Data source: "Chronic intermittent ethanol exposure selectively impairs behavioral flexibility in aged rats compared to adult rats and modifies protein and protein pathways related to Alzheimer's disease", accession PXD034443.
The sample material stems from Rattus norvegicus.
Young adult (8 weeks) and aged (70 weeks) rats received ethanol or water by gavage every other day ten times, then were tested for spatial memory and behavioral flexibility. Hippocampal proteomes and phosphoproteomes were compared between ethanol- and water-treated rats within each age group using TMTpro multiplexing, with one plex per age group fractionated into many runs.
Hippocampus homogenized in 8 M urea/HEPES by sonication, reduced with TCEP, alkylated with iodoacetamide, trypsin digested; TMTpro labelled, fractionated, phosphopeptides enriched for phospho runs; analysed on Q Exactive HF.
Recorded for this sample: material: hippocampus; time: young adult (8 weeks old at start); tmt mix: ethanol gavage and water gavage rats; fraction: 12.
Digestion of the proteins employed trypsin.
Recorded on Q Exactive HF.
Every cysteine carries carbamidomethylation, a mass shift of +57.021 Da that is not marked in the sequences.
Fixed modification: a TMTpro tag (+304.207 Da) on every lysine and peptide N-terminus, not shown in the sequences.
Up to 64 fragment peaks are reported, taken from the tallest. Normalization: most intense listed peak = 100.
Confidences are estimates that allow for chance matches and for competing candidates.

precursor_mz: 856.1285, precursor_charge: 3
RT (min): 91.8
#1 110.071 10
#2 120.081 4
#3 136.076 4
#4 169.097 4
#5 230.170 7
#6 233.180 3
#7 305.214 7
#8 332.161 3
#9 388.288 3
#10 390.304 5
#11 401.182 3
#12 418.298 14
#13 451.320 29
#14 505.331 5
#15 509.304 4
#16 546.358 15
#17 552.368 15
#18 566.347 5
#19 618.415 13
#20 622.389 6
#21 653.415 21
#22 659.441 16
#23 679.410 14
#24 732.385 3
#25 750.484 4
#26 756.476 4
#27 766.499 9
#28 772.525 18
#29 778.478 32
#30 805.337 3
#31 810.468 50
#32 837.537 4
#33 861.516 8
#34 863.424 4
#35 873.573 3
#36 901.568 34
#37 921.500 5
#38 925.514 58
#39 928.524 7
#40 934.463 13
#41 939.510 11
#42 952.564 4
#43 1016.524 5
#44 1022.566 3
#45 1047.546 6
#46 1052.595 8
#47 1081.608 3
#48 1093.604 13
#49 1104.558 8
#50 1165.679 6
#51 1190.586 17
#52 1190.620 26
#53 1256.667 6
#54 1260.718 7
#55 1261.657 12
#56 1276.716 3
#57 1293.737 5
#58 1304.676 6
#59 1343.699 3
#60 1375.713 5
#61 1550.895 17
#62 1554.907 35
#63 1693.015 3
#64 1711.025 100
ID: GFLGVM[Oxidation]PAYSAAEDALTTK - 99%
Formula: C103[13C]14H186N22[15N]4O35S
Bonds covered: 16 of 18
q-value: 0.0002
Neutral mass: 2565.364 Da
Residues the ladder does not order: G1-F2
Interpreted peaks:
120.08,immonium F
136.08,immonium Y
305.21,tag ion
332.16,PAY internal
401.18,GVM[Oxidation]P internal
451.32,y1
509.30,b2
552.37,y2
622.39,b3
653.42,y3
679.41,b4
750.48,a5
766.50,y4
778.48,b5
837.54,y5
861.52,b6-CH4SO
925.51,b6
952.56,y6
1022.57,b7
1081.61,y7
1093.60,b8
1256.67,b9
1343.70,b10
Likely interfering peptide: LQLLEPFDK/2 at m/z 856.02, with b2 546.36, y2 566.35, b3 659.44, b4 772.53, y4 810.47, b5 901.57, y5 939.51, y6 1052.60, y7 1165.68, b8 1260.72, y8 1293.74